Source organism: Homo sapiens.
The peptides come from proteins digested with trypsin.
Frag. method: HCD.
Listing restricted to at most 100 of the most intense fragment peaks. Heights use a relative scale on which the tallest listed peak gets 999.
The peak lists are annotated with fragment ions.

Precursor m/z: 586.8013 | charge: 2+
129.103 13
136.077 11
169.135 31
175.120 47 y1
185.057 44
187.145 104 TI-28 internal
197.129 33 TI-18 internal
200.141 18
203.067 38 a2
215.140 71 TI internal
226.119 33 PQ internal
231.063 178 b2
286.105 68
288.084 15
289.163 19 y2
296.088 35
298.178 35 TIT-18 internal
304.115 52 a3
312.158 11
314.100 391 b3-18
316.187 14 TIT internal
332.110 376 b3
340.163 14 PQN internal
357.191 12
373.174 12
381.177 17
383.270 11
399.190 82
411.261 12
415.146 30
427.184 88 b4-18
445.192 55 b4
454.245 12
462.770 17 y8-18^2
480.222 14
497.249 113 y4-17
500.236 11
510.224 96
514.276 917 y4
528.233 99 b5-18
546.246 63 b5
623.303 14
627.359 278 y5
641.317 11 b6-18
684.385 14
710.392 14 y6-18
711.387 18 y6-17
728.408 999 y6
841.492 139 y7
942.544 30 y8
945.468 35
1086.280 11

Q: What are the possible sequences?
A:
1. DDTITLPQNR: 99%

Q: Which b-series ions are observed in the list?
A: b2, b3, b4 and b5.

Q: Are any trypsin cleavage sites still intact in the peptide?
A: Count: 0.